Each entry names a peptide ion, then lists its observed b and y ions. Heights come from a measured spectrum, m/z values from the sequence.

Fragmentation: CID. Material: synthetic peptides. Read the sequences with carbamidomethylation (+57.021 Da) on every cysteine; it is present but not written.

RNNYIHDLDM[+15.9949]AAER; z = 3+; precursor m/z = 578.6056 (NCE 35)
175.119   4.0 y1
188.103   0.1 y3^2
193.101   0.1 b3^2
271.151   0.8 b2
274.632   1.4 b4^2
297.139   0.4 y5^2
304.162   2.1 y2
331.174   1.0 b5^2
354.653   0.6 y6^2
375.199   6.6 y3
385.194   7.3 b3
399.704   0.9 b6^2
411.195   0.6 y7^2
446.236   10.9 y4
468.708   0.9 y8^2
548.258   30.0 b4
571.273   4.2 b9^2
593.271   22.4 y5
644.791   28.9 b10^2
661.342   100.0 b5
675.311   1.5 y11^2
680.309   11.5 b11^2
708.298   31.0 y6
715.828   9.1 b12^2
732.333   1.2 y12^2
780.349   16.0 b13^2
789.354   3.3 y13^2
798.401   8.2 b6
821.382   28.5 y7
913.427   2.9 b7
936.409   39.7 y8
1026.512   1.1 b8
1073.468   9.3 y9
1141.538   1.3 b9
1186.552   0.3 y10
1288.574   0.1 b10
1349.615   0.1 y11

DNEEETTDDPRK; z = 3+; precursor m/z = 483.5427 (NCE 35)
147.113   0.3 y1
152.111   0.4 y2^2
200.637   4.2 y3^2
230.077   13.7 b2
258.150   4.9 y4^2
303.214   1.1 y2
315.664   5.0 y5^2
359.120   8.2 b3
366.188   8.8 y6^2
400.267   12.5 y3
416.712   21.3 y7^2
481.233   0.1 y8^2
488.162   0.2 b4
515.294   3.6 y4
545.754   68.5 y9^2
610.276   100.0 y10^2
617.205   2.2 b5
630.321   3.9 y5
651.758   2.8 b11^2
667.297   2.5 y11^2
718.253   0.3 b6
731.368   1.2 y6
819.300   0.6 b7
832.416   0.4 y7
934.327   0.3 b8
961.458   0.1 y8
1049.354   0.4 b9
1146.407   0.1 b10

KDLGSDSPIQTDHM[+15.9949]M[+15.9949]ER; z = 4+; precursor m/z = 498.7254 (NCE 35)
175.119   2.0 y1
179.110   0.2 b3^2
207.621   1.0 b4^2
226.102   1.5 y3^2
244.129   2.2 b2
251.137   0.4 b5^2
284.111   1.5 y6^3
299.620   2.6 y4^2
304.162   1.3 y2
308.650   2.4 b6^2
317.793   1.3 y7^3
352.167   27.4 b7^2
357.213   1.8 b3
360.480   4.4 y8^3
368.149   4.8 y5^2
398.174   2.8 y9^3
400.693   12.8 b8^2
414.235   5.2 b4
425.663   5.6 y6^2
430.525   100.0 y10^3
451.197   2.3 y3
457.235   15.4 b9^2
459.536   14.1 y11^3
476.187   23.3 y7^2
501.267   0.5 b5
521.264   3.8 b10^2
540.216   69.4 y8^2
545.896   2.4 y14^3
563.580   2.7 b15^3
596.758   24.8 y9^2
598.232   13.0 y4
616.294   17.5 b6
621.933   2.2 y16^3
629.302   2.2 b12^2
645.284   91.0 y10^2
688.800   10.3 y11^2
697.831   1.5 b13^2
703.326   28.4 b7
735.291   1.0 y5
746.314   1.6 y12^2
771.349   2.0 b14^2
789.830   0.3 y13^2
800.378   4.2 b8
850.318   1.2 y6
909.388   0.3 b16^2
913.463   0.7 b9
932.396   0.2 y16^2
1079.424   0.1 y8

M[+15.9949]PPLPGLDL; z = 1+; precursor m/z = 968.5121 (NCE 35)
342.148   0.8 b3
360.213   0.5 y3
417.234   0.1 y4
455.232   29.9 b4
514.287   100.0 y5
552.285   0.6 b5
609.307   1.7 b6
627.371   1.3 y6
722.391   20.6 b7
724.424   35.7 y7
821.477   7.1 y8
837.417   17.2 b8

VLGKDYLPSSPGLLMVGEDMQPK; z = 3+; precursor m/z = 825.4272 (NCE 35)
244.166   8.2 y2
252.136   0.2 y4^2
257.155   0.1 b5^2
270.181   0.1 b3
309.649   0.2 y5^2
338.687   0.1 b6^2
372.224   7.3 y3
374.171   0.9 y6^2
395.229   0.2 b7^2
398.276   1.2 b4
402.681   0.3 y7^2
452.216   1.4 y8^2
487.271   0.7 b9^2
503.265   5.5 y4
513.303   2.5 b5
517.736   2.4 y9^2
574.278   2.4 y10^2
579.314   2.8 b11^2
618.292   7.8 y5
659.331   2.4 y12^2
664.366   7.9 b13^2
676.366   5.7 b6
707.857   23.0 y13^2
720.909   18.0 b14^2
747.334   14.8 y6
751.373   12.0 y14^2
786.429   19.6 b15^2
789.451   43.0 b7
804.356   67.6 y7
835.963   2.8 b16^2
843.415   21.4 y16^2
864.474   9.6 b17^2
886.503   3.1 b8
899.958   5.4 y17^2
903.424   30.1 y8
928.995   6.1 b18^2
973.535   4.0 b9
981.489   3.6 y18^2
986.508   8.1 b19^2
1034.464   21.8 y9
1039.003   1.8 y19^2
1052.029   25.8 b20^2
1060.567   13.6 b10
1116.058   100.0 b21^2
1131.561   3.9 y21^2
1147.549   9.4 y10
1157.620   0.4 b11
1164.584   4.8 b22^2
1188.103   0.1 y22^2
1214.642   0.4 b12
1260.633   0.3 y11
1317.654   1.0 y12
1327.726   2.1 b13
1414.707   2.5 y13
1440.810   1.1 b14
1501.739   0.7 y14
1571.850   0.5 b15
1588.771   0.1 y15
1670.919   0.4 b16
1961.971   0.3 y18

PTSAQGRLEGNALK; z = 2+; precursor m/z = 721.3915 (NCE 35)
260.197   10.9 y2
286.140   2.2 b3
331.234   8.5 y3
357.177   5.5 b4
406.225   2.3 b8^2
445.277   3.1 y4
470.746   5.5 b9^2
479.277   2.0 y9^2
485.235   13.5 b5
499.257   4.2 b10^2
502.298   51.8 y5
542.257   3.2 b6
543.307   8.5 y10^2
556.278   32.6 b11^2
578.825   10.2 y11^2
591.797   100.0 b12^2
622.341   56.8 y12^2
631.341   16.1 y6
648.339   33.8 b13^2
672.865   35.0 y13^2
698.358   26.6 b7
744.425   9.3 y7
811.442   24.2 b8
900.526   5.3 y8
940.485   82.5 b9
957.548   27.7 y9
997.506   9.3 b10
1085.606   13.6 y10
1111.549   25.8 b11
1156.643   7.0 y11
1182.586   43.5 b12
1243.675   9.7 y12
1295.670   62.4 b13
1344.723   2.3 y13